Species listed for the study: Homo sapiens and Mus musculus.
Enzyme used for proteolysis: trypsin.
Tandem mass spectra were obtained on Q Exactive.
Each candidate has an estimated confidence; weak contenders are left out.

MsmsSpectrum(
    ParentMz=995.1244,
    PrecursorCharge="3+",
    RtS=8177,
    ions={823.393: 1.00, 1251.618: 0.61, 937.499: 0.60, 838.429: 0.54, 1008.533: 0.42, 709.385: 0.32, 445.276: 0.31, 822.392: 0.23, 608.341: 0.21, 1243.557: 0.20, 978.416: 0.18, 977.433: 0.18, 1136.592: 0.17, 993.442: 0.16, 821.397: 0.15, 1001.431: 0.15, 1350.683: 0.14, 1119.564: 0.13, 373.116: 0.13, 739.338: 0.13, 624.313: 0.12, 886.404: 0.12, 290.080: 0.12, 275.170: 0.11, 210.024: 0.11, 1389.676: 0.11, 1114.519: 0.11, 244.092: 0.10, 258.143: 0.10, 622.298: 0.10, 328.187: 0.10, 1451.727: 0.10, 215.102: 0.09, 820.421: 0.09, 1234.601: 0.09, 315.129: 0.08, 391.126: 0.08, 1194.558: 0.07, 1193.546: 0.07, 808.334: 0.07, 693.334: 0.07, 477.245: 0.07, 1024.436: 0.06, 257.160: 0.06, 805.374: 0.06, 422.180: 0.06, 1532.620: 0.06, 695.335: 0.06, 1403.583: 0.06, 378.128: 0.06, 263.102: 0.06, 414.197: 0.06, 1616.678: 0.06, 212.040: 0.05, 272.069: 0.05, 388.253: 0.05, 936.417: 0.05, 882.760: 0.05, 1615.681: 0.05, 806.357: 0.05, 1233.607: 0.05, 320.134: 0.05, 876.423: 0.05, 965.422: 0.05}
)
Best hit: AKNYFDFDLEC[+57.0215]ETVDQAVETYGLQK (firm, 99%)
Mods: carbamidomethylation on C11 | Elemental formula: C132H195N31O46S | Theoretical neutral mass: 2982.3593 Da | Precursor error: -2.7 ppm | Bond coverage: 20 of 24 | Protein: Clustered mitochondria protein homolog (CLUH, O75153) | Residues: 902-926 | Species: Homo sapiens | Neutral mass: 2982.351 Da | Order not shown by the fragments: A1-Y4, Q24-K25
Matched peaks: 215.10 -> internal VD; 244.09 -> internal DQ; 257.16 -> y2-H2O; 258.14 -> y2-NH3; 263.10 -> internal FD; 272.07 -> internal EC[+57.0215]-H2O; 275.17 -> y2; 290.08 -> internal EC[+57.0215]; 315.13 -> internal DQA; 373.12 -> internal C[+57.0215]ET-H2O; 378.13 -> internal DFD; 388.25 -> y3; 391.13 -> internal C[+57.0215]ET; 414.20 -> internal VDQA; 445.28 -> y4; 477.25 -> b4; 608.34 -> y5; 624.31 -> b5; 709.39 -> y6; 739.34 -> b6; 808.33 -> b13-H2O++; 820.42 -> y7-H2O; 821.40 -> y7-NH3; 838.43 -> y7; 886.40 -> b7; 937.50 -> y8; 1001.43 -> b8; 1008.53 -> y9; 1114.52 -> b9; 1119.56 -> y10-NH3; 1136.59 -> y10; 1233.61 -> y11-H2O; 1234.60 -> y11-NH3; 1243.56 -> b10; 1251.62 -> y11; 1350.68 -> y12; 1403.58 -> b11; 1451.73 -> y13; 1532.62 -> b12; 1615.68 -> b13-H2O; 1616.68 -> b13-H2O isotope